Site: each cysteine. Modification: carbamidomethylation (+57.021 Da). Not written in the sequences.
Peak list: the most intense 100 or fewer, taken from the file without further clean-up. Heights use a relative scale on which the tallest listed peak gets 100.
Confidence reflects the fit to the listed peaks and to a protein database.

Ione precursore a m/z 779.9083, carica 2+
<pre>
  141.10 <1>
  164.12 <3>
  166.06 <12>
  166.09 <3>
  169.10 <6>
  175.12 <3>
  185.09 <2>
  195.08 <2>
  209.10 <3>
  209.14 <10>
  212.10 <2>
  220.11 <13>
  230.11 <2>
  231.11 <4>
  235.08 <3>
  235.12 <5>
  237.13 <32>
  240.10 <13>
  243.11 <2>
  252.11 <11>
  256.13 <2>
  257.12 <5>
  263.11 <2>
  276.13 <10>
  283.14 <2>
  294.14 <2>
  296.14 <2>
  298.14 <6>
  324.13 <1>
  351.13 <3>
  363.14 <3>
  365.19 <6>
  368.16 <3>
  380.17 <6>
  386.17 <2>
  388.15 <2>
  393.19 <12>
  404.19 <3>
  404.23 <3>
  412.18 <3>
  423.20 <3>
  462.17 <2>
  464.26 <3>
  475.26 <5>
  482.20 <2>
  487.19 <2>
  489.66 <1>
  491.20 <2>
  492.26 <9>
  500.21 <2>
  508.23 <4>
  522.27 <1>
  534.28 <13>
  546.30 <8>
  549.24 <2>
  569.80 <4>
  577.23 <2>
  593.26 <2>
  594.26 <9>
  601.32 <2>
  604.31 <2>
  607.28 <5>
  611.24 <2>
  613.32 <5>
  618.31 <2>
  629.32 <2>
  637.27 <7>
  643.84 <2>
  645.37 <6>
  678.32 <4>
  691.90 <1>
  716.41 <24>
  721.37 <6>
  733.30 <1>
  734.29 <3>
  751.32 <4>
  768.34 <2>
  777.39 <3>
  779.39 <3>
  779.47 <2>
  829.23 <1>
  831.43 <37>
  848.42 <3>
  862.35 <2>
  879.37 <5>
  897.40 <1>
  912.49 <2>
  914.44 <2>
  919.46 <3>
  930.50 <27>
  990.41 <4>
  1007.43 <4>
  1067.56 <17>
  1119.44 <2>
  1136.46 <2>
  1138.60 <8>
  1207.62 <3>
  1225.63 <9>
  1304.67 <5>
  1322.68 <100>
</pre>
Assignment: VHPSAHVDAVAAGTAR, 99%
Elemental formula: C66H107N23O21; Monoisotopic mass: 1557.8012 Da; Precursor mass error: +0.6 ppm; Bond coverage: 12 of 15; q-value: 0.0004; Cleavage: one end was not made by the enzyme; Order not fixed by the main ion series: V1-H2, G13-A15
Assigned peaks:
175.12	y1
185.09	int(PS)
209.10	int(AH)
209.14	a2
212.10	int(AGT-H2O)
230.11	int(AGT)
235.12	int(HP)
237.13	b2
256.13	int(PSA)
296.14	int(SAH)
393.19	int(HPSA)
404.23	y4
423.20	int(AHVD)
464.26	a5
475.26	y5
492.26	b5
534.28	y11 2+
546.30	y6
569.80	y12 2+
601.32	a6
604.31	y13-H2O 2+
607.28	int(PSAHVD)
613.32	y13 2+
629.32	b6
645.37	y7
716.41	y8
721.37	y15-H2O 2+
831.43	y9
912.49	y10-H2O
914.44	b9
930.50	y10
1067.56	y11
1138.60	y12
1207.62	y13-H2O
1225.63	y13
1304.67	y14-H2O
1322.68	y14

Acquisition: Sample from Caenorhabditis elegans. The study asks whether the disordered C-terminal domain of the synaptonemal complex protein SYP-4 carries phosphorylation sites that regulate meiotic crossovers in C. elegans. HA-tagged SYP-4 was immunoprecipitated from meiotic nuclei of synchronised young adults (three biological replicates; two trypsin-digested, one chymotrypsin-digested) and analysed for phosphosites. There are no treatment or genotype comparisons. Sample details: strain: syp-4::ha(ie29); gfp::cosa-1(meIs8); genotype: HA-tagged SYP-4, GFP-tagged COSA-1; material: meiotic nuclei from germline; time: young adult (48 hours after L1); medium: peptone-enriched nematode growth medium with E. coli OP50; treatment: bait: anti-HA antibody (SYP-4::HA); extract: anti-HA immunoprecipitation, in-gel digestion. The proteins underwent chymotrypsin digestion.